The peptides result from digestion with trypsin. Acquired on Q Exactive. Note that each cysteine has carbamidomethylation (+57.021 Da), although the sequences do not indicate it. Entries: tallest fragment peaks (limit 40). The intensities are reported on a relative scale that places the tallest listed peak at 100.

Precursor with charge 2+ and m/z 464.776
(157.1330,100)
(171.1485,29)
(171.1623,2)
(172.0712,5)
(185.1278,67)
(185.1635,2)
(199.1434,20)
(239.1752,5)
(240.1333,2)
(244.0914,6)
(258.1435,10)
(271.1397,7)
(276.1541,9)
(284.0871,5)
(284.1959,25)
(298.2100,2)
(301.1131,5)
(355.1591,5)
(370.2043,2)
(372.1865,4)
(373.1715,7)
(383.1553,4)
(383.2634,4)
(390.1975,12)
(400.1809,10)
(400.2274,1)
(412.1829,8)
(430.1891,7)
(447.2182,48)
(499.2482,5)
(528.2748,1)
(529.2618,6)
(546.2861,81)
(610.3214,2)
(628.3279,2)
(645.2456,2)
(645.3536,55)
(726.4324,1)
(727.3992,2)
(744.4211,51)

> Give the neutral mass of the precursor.
(m/z − 1.00728) × 2 = 927.537 Da.

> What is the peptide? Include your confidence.
AIVVVGNEK [0.99]

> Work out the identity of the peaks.
157.1330 a2 | 171.1485 internal VV-CO | 172.0712 internal GN | 185.1278 b2 | 199.1434 internal VV | 244.0914 internal NE | 258.1435 y2-H2O | 271.1397 internal VGN | 276.1541 y2 | 284.1959 b3 | 298.2100 internal VVV | 301.1131 internal GNE | 370.2043 internal VVGN | 372.1865 y3-H2O | 373.1715 y3-NH3 | 383.2634 b4 | 390.1975 y3 | 400.1809 internal VGNE | 430.1891 y4-NH3 | 447.2182 y4 | 528.2748 y5-H2O | 529.2618 y5-NH3 | 546.2861 y5 | 628.3279 y6-NH3 | 645.3536 y6 | 727.3992 y7-NH3 | 744.4211 y7